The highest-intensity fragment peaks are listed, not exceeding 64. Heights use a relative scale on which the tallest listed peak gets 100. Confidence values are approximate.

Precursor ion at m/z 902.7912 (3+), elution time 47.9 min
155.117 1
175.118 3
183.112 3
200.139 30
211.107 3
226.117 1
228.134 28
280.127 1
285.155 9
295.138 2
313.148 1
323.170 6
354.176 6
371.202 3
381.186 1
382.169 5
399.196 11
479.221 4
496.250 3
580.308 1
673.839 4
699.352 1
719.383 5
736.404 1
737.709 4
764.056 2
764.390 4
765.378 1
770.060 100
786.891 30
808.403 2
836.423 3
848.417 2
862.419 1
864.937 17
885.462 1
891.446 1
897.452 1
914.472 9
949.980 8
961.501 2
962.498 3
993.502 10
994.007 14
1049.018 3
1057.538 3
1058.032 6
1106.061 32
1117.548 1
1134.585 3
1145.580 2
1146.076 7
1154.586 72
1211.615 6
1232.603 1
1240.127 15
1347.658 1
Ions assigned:
ion	m/z
y1 +R	175.118
y6	719.383
y7 +E	848.417
y8 +L	961.501
y11^2 +NRD	673.839
y13^2 +PE	786.891
y14^2 +V	836.423
y15^2 +G	864.937
y16^2 +V	914.472
y17^2 +A	949.980
y18^2 +S	993.502
y19^2 +Q	1057.538
y20^2 +P	1106.061
y21^2 +P	1154.586
y22^2 +N	1211.615
y23^2 +G	1240.127
b2 +NL	228.134
b3 +G	285.155
b4 +N	399.196
b5 +P	496.250
b8 +PQS	808.403
b12	1134.585
y19-17^2	1049.018
y21-18^2	1145.580
y21-17^2	1146.076
b2-17	211.107
b4-18	381.186
b4-17	382.169
b5-17	479.221
b12-17	1117.548
a2	200.139
a4	371.202
int PQ	226.117
int PQS-18	295.138
int PQS	313.148
int PPQ	323.170
int PPQSAV	580.308
y8 13C	962.498
y18^2 13C	994.007
y19^2 13C	1058.032
Best candidate: NLGNPPQSAVGVPENRDLESMVQVR
How sure: firm, 99%
Monoisotopic mass: 2705.3555 Da
Precursor error: -1.4 ppm
Explained intensity: 74%
Bonds covered: 16 of 24
Residues whose order the peaks leave open: N1-L2, P13-E14, N15-D17, S20-V24

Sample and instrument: Species of origin: Homo sapiens. The protease used was trypsin. Ion dissociation was performed by HCD.